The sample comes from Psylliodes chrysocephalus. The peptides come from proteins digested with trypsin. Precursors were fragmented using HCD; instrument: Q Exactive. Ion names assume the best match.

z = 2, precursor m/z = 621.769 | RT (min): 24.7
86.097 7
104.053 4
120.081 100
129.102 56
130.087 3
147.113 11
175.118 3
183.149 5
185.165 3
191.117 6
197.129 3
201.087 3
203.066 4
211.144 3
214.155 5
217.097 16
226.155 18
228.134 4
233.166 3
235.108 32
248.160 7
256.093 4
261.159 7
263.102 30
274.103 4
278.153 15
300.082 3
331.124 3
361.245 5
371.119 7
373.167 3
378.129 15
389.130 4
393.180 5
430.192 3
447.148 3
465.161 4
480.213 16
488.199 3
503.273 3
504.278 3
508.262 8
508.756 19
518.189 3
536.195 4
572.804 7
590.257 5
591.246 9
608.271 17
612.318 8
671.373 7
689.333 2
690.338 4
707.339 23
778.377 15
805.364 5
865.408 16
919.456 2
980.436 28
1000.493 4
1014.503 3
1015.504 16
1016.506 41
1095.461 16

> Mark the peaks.
120.081 -> immonium F, 129.102 -> y1-H2O+, 235.108 -> a2+, 263.102 -> b2+, 980.436 -> y9+, 707.339 -> y6+, 608.271 -> y5+, 1095.461 -> y10+, 865.408 -> y8+, 480.213 -> y4+, 278.153 -> y2+, 378.129 -> b3+, 778.377 -> y7+, 147.113 -> y1+, 591.246 -> y5-NH3+, 590.257 -> y5-H2O+, 393.180 -> y3+, 256.093 -> internal-DSA-H2O, 274.103 -> internal-DSA, 389.130 -> internal-DDSA, 465.161 -> b4+, 104.053 -> immonium M, 203.066 -> internal-DS, 228.134 -> internal-VQ, 536.195 -> b5+, 130.087 -> y1-NH3+, 331.124 -> internal-QSD, 518.189 -> b5-H2O+, 447.148 -> b4-H2O+, 430.192 -> internal-VQSD, 689.333 -> y6-H2O+

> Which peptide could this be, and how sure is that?
FDDSAVQSDMK
Confidence in the match: secure

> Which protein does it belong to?
Heat shock 70 kDa protein cognate 4 (PSYICH_LOCUS11085, A0A9P0D3D0), residues 79 to 89.

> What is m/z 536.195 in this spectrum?
m/z 536.195 = b5+; the first 5 residues (FDDSA), charge 1+.

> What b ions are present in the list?
b2, b3, b4 and b5.

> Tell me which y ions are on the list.
y1, y2, y3, y4, y5, y6, y7, y8, y9 and y10.